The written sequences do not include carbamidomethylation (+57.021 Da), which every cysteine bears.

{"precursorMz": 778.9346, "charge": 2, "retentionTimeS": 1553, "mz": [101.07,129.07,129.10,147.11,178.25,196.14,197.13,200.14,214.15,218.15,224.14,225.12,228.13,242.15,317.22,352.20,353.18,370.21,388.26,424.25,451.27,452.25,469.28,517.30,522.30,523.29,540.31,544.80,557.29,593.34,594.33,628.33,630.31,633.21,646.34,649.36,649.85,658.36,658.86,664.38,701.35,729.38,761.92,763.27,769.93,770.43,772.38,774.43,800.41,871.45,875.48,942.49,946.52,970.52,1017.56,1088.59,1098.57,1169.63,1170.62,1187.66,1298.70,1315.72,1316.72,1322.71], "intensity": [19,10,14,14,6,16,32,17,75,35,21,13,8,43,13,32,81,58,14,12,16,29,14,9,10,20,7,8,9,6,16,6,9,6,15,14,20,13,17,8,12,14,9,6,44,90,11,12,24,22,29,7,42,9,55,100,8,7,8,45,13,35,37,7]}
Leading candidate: QIQVAAATKEQ[Deamidated]AVAK (confidence 99%)
PTMs: deamidation on Q11; Elemental formula: C67H117N19O23; Mass error: -1.5 ppm; Matched intensity: 81%; Bonds covered: 13 of 14; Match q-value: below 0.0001; Precursor neutral mass: 1555.855 Da; Order not fixed by the main ion series: Q1-I2
Peak labels:
- y1, 147.11
- y2, 218.15
- y3, 317.22
- y4, 388.26
- y5, 517.30
- y6, 646.34
- y7, 774.43
- y8, 875.48
- y9, 946.52
- y10, 1017.56
- y11, 1088.59
- y11 2+, 544.80
- y12, 1187.66
- y12 2+, 594.33
- y13, 1315.72
- b2, 242.15
- b3, 370.21
- b4, 469.28
- b5, 540.31
- y1-H2O, 129.10
- y2-H2O, 200.14
- y6-H2O, 628.33
- y13-NH3, 1298.70
- y13-H2O 2+, 649.36
- y13-NH3 2+, 649.85
- b2-H2O, 224.14
- b2-NH3, 225.12
- b3-H2O, 352.20
- b3-NH3, 353.18
- b4-H2O, 451.27
- b4-NH3, 452.25
- b5-H2O, 522.30
- b5-NH3, 523.29
- b6-H2O, 593.34
- b7-H2O, 664.38
- a1, 101.07
- a2, 214.15
- precursor-H2O 2+, 769.93
- precursor-NH3 2+, 770.43
- int QV, 228.13
- y13 13C, 1316.72

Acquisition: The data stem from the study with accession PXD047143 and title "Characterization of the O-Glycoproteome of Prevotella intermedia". Sampled organism(s): Prevotella intermedia ATCC 25611 = DSM 20706. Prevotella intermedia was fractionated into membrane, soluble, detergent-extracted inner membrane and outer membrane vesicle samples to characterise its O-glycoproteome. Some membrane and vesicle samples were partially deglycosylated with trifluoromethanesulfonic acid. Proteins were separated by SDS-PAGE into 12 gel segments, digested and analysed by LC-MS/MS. The sample: strain: ATCC 25611. For digestion, trypsin was used. The mass spectrometer used for acquisition was Orbitrap Fusion Lumos.